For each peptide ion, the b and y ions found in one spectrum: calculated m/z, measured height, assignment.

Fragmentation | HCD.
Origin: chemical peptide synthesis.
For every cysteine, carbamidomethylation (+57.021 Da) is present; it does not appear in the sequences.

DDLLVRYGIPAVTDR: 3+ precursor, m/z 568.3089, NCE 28
175.119 40 (y1)
231.061 50 (b2)
329.680 999 (y6^2+)
344.145 90 (b3)
391.194 50 (y3)
457.229 30 (b4)
466.745 50 (b8^2+)
490.262 130 (y4)
523.287 20 (b9^2+)
561.299 120 (y5)
574.315 40 (y10^2+)
623.849 190 (y11^2+)
658.352 500 (y6)
680.391 180 (y12^2+)
712.399 20 (b6)
736.933 70 (y13^2+)
932.484 170 (b8)
1045.568 250 (b9)

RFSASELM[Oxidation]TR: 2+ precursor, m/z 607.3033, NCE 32
175.119 666 (y1)
678.321 999 (b6)
791.405 666 (b7)

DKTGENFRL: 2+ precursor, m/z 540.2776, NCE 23
244.129 380 (b2)
345.177 130 (b3)
402.198 10 (b4)
418.717 10 (y7^2+)
435.271 20 (y3)
474.730 110 (b8^2+)
482.764 440 (y8^2+)
549.314 110 (y4)
645.284 10 (b6)
678.357 50 (y5)
735.378 410 (y6)
836.426 999 (y7)